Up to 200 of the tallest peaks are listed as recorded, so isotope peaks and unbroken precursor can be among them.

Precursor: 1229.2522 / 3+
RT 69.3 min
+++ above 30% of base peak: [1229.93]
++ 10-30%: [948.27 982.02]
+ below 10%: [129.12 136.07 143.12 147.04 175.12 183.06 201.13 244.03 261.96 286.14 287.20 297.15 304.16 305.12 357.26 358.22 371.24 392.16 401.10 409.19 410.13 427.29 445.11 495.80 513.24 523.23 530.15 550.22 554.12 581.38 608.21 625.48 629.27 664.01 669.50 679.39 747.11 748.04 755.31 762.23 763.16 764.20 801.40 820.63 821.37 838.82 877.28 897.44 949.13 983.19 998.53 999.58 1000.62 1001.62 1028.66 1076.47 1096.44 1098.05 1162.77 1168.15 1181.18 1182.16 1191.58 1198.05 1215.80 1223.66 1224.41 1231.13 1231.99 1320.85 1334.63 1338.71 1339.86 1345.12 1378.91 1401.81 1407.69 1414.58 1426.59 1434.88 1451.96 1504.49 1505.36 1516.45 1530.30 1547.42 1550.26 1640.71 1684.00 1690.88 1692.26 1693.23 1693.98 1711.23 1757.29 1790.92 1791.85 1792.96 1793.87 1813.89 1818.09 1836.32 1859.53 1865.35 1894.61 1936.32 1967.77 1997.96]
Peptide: [+42.0106]-SAAEEVDGLGVVRPHYGSVLDNERLTAEEMDER, probability 90%
Measured neutral mass: 3684.735 Da
Residues whose order the peaks leave open: S1-A2, A3-E5, V6-G8, L9-R13, P14-D21, N22-E23, R24-E28, E29-D31
Fragment matches:
- y1, 175.12
- b2-H2O, 183.06
- b2, 201.13
- y2-H2O, 286.14
- y2, 304.16
- b5, 530.15
- y10++, 625.48
- y5, 679.39
- y12++, 747.11
- b8, 801.40
- y9-NH3, 1076.47
- y31+++, 1162.77
- y20++, 1181.18
- prec-H2O+++, 1223.66

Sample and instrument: Sample source (organism): Mus musculus. Sample conditions: strain: TX1072 female embryonic stem cell line or derived clone; material: embryonic stem cell nuclear extract; extract: anti-FLAG immunoprecipitation, on-bead digest. Proteolysis was carried out with trypsin. Setup: Orbitrap Fusion, HCD. Fragment m/z values are accurate only to about 0.5.